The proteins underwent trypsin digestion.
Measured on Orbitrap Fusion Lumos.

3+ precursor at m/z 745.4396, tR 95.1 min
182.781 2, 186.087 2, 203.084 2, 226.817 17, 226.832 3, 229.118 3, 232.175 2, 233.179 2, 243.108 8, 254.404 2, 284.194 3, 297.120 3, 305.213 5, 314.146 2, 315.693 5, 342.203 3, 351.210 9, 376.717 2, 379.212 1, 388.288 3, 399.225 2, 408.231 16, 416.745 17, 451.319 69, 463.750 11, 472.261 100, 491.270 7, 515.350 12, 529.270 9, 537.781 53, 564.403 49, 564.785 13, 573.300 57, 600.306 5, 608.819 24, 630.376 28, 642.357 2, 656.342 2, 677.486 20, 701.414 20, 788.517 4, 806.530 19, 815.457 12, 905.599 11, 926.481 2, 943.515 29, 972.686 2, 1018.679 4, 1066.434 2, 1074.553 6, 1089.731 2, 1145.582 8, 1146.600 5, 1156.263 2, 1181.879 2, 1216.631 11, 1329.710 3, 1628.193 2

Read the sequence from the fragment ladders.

In neutral form, the 3+ precursor at m/z 745.4396 has a mass of 2233.297 Da.

From the C-terminus, the y series, with water plus one proton (19.018) as its origin:
y1 451.319: +432.301 = K(+304.21)
y2 564.403: +113.084 = L/I
y3 677.486: +113.083 = L/I
y4 806.530: +129.044 = E
y5 905.599: +99.069 = V
y6 1018.679: +113.080 = L/I
MH+ exceeds the last y ion by 1215.63, corresponding to an unresolved gap

From the N-terminus, the b series, with one proton (1.007) as its origin:
b2 515.350: +514.343 = a gap that fits L/I + P, after taking off the terminal +304.21 (order open)
b3 630.376: +115.026 = D
b4 701.414: +71.038 = A
b5 815.457: +114.043 = N
b6 943.515: +128.058 = Q
b7 1074.553: +131.038 = M
b8 1145.582: +71.029 = A
b9 1216.631: +71.049 = A
b10 1329.710: +113.079 = L/I

Reading, N- to C-terminus: <514.343>DANQMAALVELLK[+304.2071] (unresolved stretches are given as masses). Mass does not tell L from I, so L stands for either.

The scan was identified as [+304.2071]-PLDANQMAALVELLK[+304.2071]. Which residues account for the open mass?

514.343 = [+304.2071]-PL (calculated 514.344)
Calculated mass 2233.300 Da; observed 2233.297 Da.

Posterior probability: 0.99
Assignments: 186.087 internal AN, 203.084 internal MA, 229.118 internal LD, 243.108 internal NQ, 284.194 internal ALV, 305.213 cleaved tag, 314.146 internal ANQ, 342.203 internal LVE, 451.319 y1, 515.350 b2, 564.403 y2, 630.376 b3, 677.486 y3, 701.414 b4, 788.517 y4-H2O, 806.530 y4, 815.457 b5, 905.599 y5, 926.481 b6-NH3, 943.515 b6, 1018.679 y6, 1074.553 b7, 1145.582 b8, 1216.631 b9, 1329.710 b10